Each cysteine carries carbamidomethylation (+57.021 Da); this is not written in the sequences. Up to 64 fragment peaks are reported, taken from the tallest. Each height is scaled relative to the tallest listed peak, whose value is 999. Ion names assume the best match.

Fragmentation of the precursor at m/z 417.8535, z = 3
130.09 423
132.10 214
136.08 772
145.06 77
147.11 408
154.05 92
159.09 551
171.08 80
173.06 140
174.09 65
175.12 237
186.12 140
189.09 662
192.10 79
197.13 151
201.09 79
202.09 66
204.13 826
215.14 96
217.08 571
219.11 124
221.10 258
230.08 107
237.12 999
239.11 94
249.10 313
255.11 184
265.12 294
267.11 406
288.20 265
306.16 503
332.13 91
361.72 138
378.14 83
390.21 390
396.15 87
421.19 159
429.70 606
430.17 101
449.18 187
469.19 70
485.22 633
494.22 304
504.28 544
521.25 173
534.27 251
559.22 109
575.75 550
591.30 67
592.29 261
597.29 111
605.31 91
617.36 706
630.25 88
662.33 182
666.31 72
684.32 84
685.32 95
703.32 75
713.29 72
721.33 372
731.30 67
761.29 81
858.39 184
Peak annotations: 147.11 -> y1, 204.13 -> y2, 390.21 -> y3, 521.25 -> y4, 592.29 -> y5, 721.33 -> y6, 858.39 -> y7, 429.70 -> y7^2+, 494.22 -> y8^2+, 575.75 -> y9^2+, 265.12 -> b2, 731.30 -> b6, 130.09 -> y1-NH3, 186.12 -> y2-H2O, 703.32 -> y6-H2O, 421.19 -> y7-NH3^2+, 485.22 -> y8-H2O^2+, 713.29 -> b6-H2O, 237.12 -> a2, 201.09 -> int EA, 239.11 -> int EH-CO, 249.10 -> int EH-H2O, 267.11 -> int EH, 332.13 -> int EAM, 378.14 -> int EHE-H2O, 396.15 -> int EHE, 430.17 -> int YEH, 469.19 -> int HEAM, 559.22 -> int YEHE, 136.08 -> imm. Y, 159.09 -> imm. W
Matches:
- TYEHEAMWGK (0.99)
Chemical formula: C56H78N14O17S
Monoisotopic mass: 1250.5390 Da
Precursor mass error: -0.3 ppm
From protein: Serine-protein kinase ATM (ATM, Q13315)
Protein positions: 2035-2044

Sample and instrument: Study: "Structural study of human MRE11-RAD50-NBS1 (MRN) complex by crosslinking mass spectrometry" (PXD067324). Organism of origin: Homo sapiens. Sample conditions: material: purified recombinant MRN complex with ATM and DNA; strain: Expi293F (expression host); treatment: BS3 crosslinking with 80 bp dsDNA, ATP and ATM; extract: in-gel trypsin digest. The proteins underwent trypsin digestion. What were the spectra measured on? Orbitrap Exploris 480. Processing: isotope clusters collapsed and converted to charge 1; other peaks left as measured.